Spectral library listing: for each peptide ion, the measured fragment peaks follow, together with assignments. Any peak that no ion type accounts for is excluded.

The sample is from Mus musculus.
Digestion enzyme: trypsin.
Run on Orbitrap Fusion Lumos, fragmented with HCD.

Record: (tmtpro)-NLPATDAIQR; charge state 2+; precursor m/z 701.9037
112.09 / 5 = imm(R-NH3)
158.09 / 5 = y1-NH3
175.12 / 47 = y1
286.15 / 14 = y2-NH3
303.18 / 6 = y2
305.22 / 10 = tag ion
385.17 / 11 = int. PATD
391.26 / 7 = a1
416.26 / 4 = y3
419.26 / 47 = b1
456.21 / 12 = int. PATDA
487.30 / 100 = y4
504.35 / 17 = a2
532.34 / 44 = b2
569.30 / 7 = int. PATDAI
602.33 / 5 = y5
854.44 / 6 = y8-NH3
871.46 / 50 = y8
916.51 / 21 = b6
984.55 / 16 = y9
987.55 / 17 = b7
1100.63 / 5 = b8
Certainty: secure

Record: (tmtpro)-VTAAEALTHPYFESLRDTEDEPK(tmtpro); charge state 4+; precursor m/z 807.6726
110.07 / 64 = imm(H)
235.12 / 9 = int. HP
305.21 / 19 = tag ion
404.28 / 14 = b1
451.32 / 58 = y1
548.37 / 29 = y2
576.37 / 14 = b3
647.41 / 22 = b4
677.42 / 9 = y3
747.39 / 12 = y10++
776.45 / 35 = b5
811.92 / 9 = y11++
847.49 / 53 = b6
851.10 / 9 = b20+++
885.45 / 19 = y12++
960.57 / 27 = b7
1015.51 / 100 = y14++
1043.61 / 28 = b8-H2O
1061.62 / 23 = b8
1134.56 / 8 = y16++
Certainty: secure

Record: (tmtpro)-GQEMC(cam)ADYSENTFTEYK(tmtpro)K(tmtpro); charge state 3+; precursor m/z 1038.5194
136.08 / 27 = imm(Y)
305.21 / 43 = tag ion
347.10 / 19 = int. C(cam)AD
362.24 / 36 = b1
451.32 / 82 = y1
462.30 / 12 = a2
490.30 / 27 = b2
588.37 / 14 = y4++
591.34 / 20 = a3
619.34 / 88 = b3
750.38 / 72 = b4
762.95 / 15 = y7++
819.97 / 11 = y8++
883.63 / 32 = y2
910.41 / 36 = b5
981.45 / 33 = b6
1046.69 / 34 = y3
1096.48 / 100 = b7
1259.54 / 36 = b8
1276.78 / 36 = y5
Certainty: secure